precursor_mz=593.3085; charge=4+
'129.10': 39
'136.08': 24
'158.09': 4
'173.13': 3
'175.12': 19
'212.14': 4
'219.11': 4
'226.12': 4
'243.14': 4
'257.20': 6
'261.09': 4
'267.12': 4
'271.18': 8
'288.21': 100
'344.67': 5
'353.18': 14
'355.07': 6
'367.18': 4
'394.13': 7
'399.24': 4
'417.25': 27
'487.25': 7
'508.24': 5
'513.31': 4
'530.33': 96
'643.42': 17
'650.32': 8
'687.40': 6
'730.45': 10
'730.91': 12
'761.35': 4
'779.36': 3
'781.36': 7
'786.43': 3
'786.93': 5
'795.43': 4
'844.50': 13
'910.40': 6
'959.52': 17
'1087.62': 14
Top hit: KKDDYMESGTKKDNSILEIR
Posterior probability: 0.99
Next best: none
Modifications: none
Chemical formula: C100H168N28O36S
Calculated monoisotopic mass: 2369.1897 Da
Matched intensity: 89%
Bond coverage: 15 of 19
Source protein: Leucine-rich repeat transmembrane protein FLRT1 (FLRT1, Q9NZU1)
Measured neutral mass: 2369.205 Da
Order not fixed by the main ion series: G9-K11
Peak annotations: b2++ (129.10) | imm. Y (136.08) | y1-NH3 (158.09) | y1 (175.12) | internal-LE (243.14) | b2 (257.20) | internal-ME (261.09) | y2-NH3 (271.18) | y2 (288.21) | internal-DDY (394.13) | y3-H2O (399.24) | y3 (417.25) | b4 (487.25) | y4-NH3 (513.31) | y4 (530.33) | y5 (643.42) | b5 (650.32) | y12++ (687.40) | y6 (730.45) | y13++ (730.91) | b6 (781.36) | y14-H2O++ (786.43) | y14-NH3++ (786.93) | y14++ (795.43) | y7 (844.50) | b7 (910.40) | y8 (959.52) | y9 (1087.62)

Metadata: Sample organism: Homo sapiens. Digestion of the proteins employed trypsin. Fragment ions were generated by HCD.